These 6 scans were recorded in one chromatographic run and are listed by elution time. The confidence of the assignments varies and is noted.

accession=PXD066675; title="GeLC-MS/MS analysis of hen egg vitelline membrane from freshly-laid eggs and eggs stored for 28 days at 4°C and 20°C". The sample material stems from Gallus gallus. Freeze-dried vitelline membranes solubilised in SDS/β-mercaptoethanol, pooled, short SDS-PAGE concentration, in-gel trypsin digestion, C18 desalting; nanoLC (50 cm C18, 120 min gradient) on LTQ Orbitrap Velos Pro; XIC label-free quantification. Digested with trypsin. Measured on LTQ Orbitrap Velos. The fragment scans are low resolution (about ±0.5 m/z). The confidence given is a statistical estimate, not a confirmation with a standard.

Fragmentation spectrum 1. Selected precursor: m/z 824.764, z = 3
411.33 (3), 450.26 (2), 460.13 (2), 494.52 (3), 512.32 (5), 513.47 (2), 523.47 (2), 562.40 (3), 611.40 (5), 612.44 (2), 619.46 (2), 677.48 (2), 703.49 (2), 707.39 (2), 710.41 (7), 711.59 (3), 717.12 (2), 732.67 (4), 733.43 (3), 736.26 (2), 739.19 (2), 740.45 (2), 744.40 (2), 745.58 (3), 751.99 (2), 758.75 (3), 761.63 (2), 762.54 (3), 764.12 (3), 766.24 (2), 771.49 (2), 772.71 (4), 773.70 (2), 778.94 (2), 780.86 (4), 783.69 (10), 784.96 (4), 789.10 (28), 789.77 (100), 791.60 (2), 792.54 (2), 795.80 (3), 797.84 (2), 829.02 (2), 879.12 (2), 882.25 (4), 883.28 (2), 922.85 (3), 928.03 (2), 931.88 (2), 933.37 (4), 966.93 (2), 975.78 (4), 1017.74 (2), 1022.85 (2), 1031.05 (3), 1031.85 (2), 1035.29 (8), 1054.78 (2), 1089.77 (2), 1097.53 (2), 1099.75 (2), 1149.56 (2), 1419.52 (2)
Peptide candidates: no reliable match
Observed mass: 2471.270 Da

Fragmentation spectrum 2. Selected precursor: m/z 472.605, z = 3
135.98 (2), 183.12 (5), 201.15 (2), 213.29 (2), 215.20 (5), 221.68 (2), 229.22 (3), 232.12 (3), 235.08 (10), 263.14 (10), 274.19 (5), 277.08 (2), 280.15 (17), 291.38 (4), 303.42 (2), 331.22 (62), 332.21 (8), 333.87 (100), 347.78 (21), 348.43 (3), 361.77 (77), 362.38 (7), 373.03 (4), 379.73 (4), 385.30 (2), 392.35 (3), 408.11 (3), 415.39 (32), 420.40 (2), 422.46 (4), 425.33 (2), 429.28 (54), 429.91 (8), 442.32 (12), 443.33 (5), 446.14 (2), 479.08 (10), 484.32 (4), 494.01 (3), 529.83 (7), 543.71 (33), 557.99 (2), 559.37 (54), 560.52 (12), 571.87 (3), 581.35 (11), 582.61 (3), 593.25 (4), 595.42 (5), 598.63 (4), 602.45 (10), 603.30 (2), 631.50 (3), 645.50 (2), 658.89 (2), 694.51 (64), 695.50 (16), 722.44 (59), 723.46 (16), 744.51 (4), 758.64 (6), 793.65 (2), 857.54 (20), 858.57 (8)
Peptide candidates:
1. VLRDPIYVE(+57.02)VR (55%)
2. something unlisted (45%)
Observed mass: 1414.793 Da
Annotation:
m/z 213.29: b2
m/z 274.19: y2
m/z 280.15: y4^2
m/z 291.38: b5^2
m/z 347.78: b6^2
m/z 361.77: y5^2
m/z 429.28: b7^2
m/z 442.32: y3-18
m/z 479.08: b8^2
m/z 484.32: b4
m/z 559.37: y4
m/z 560.52: y4 13C
m/z 571.87: b9^2
m/z 581.35: b5
m/z 602.45: y9^2
m/z 658.89: y10^2
m/z 694.51: b6
m/z 695.50: b6 13C
m/z 722.44: y5
m/z 723.46: y5 13C
m/z 857.54: b7
m/z 858.57: b7 13C

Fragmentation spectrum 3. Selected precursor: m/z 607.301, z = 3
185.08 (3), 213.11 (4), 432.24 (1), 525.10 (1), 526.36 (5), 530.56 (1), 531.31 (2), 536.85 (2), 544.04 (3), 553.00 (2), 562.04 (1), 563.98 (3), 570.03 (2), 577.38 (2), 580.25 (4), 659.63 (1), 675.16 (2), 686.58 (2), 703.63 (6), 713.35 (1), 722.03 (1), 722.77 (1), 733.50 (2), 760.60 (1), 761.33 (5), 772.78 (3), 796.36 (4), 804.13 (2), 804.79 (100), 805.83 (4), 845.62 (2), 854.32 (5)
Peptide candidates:
1. KIVSDGNGMNAW(+15.99)VAWR (25%)
2. something unlisted (75%)
Observed mass: 1818.881 Da
Annotation:
m/z 526.36: b5-17
m/z 733.50: y5
m/z 804.79: y6
m/z 805.83: y6 13C

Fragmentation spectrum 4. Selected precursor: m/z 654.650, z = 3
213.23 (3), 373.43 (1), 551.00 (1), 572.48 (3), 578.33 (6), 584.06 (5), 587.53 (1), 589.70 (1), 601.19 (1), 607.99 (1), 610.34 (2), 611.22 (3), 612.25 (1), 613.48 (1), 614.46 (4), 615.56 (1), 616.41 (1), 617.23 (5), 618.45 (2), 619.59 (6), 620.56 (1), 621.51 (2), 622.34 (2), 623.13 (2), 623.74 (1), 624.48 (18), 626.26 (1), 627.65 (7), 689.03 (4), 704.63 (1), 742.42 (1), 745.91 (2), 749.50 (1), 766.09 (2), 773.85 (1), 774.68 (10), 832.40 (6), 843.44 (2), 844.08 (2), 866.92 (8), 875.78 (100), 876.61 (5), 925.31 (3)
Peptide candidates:
1. IVSDGNGM(+15.99)NAWVAWRNR (35%)
2. something unlisted (65%)
Observed mass: 1960.928 Da
Annotation:
m/z 213.23: b2
m/z 572.48: b11-18^2
m/z 584.06: y15^3
m/z 614.46: y4-17
m/z 615.56: y4-17 13C
m/z 617.23: y16^3
m/z 689.03: y11^2
m/z 774.68: y13^2
m/z 875.78: y15^2

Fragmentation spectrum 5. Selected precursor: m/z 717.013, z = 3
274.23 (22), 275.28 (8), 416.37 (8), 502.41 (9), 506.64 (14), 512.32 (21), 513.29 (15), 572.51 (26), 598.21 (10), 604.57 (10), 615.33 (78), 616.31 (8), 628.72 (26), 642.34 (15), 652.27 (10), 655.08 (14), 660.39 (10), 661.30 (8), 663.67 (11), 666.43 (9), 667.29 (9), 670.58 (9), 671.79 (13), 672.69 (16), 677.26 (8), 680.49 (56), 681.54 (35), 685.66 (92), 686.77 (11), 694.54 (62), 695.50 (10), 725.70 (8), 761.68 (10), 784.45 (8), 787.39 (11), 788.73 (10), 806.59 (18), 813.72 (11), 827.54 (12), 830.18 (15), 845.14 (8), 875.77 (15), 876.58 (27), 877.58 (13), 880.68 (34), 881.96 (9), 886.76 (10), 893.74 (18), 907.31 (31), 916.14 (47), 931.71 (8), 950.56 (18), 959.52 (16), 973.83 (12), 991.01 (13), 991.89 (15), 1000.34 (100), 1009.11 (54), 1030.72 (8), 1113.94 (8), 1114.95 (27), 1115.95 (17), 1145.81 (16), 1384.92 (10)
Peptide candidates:
1. NLC(+57.02)NIPC(+57.02)SALLSSDITASVN (90%)
Calculated monoisotopic mass: 2148.0191 Da | Cleavages seen: 12 of 19 | Observed mass: 2148.017 Da
Annotation:
m/z 502.41: b4
m/z 572.51: b10^2
m/z 604.57: y6
m/z 615.33: b5
m/z 616.31: b5 13C
m/z 663.67: b12-18^2
m/z 672.69: b12^2
m/z 694.54: b6-18
m/z 695.50: b6-18 13C
m/z 806.59: y8
m/z 830.18: b15^2
m/z 876.58: y9-17
m/z 877.58: y9-17 13C
m/z 880.68: b16^2
m/z 893.74: y9
m/z 907.31: b17-18^2
m/z 916.14: b17^2
m/z 931.71: a8
m/z 950.56: b18-18^2
m/z 959.52: b8
m/z 1000.34: b19-18^2
m/z 1009.11: b19^2
m/z 1030.72: b9

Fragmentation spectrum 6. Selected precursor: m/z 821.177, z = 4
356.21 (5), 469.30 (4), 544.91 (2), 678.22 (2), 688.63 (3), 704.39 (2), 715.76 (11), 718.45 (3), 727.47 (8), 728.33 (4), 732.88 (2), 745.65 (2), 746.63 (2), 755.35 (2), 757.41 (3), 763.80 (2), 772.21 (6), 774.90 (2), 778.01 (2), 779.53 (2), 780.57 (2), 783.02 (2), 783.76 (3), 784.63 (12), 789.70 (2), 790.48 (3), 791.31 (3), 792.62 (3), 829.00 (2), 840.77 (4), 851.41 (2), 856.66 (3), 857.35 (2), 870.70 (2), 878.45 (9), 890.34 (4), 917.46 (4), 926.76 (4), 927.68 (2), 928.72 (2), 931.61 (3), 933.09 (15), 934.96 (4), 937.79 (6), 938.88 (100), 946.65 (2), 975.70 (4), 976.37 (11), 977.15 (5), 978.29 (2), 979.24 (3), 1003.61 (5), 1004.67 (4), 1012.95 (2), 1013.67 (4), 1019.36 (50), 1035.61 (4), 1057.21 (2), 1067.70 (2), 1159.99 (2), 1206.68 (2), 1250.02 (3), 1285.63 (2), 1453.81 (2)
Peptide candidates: unidentified
Observed mass: 3280.679 Da